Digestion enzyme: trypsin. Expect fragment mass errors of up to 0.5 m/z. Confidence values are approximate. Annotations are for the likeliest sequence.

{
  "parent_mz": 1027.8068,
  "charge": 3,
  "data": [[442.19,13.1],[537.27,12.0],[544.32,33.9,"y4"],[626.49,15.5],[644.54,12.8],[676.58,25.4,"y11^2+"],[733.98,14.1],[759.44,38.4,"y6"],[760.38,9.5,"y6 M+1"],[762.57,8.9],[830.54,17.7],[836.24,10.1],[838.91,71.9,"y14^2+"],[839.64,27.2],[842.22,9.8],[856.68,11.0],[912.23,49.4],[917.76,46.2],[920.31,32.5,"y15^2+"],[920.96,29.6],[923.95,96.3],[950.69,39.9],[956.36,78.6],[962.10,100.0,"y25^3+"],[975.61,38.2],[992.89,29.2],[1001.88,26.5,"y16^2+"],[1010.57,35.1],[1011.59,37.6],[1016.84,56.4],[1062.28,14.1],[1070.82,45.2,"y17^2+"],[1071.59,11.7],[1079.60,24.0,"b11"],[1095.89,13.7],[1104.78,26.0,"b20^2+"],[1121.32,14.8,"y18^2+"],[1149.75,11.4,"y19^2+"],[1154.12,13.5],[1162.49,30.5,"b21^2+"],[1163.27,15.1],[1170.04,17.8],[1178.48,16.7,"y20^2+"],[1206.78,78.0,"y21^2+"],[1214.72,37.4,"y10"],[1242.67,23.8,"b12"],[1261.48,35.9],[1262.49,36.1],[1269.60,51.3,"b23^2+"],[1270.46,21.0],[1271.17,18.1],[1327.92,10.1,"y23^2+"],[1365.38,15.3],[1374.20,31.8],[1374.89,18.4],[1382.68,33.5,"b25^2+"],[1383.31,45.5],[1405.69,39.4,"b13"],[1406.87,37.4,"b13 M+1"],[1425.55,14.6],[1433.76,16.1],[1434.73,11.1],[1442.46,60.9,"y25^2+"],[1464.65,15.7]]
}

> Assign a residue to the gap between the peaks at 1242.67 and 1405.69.
The gap comes to 163.02. The residue that fits is tyrosine (Y), residue mass 163.06.

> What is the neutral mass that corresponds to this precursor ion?
3080.399 Da, calculated as (m/z − 1.00728) × 3.

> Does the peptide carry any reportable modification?
Yes, list a heavy SILAC label on K19 and a heavy SILAC label on K27.

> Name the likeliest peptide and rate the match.
VVDNNQGGGTHYYPNNHGK(+8.01)FDSQPEYK(+8.01)
Probability: 99%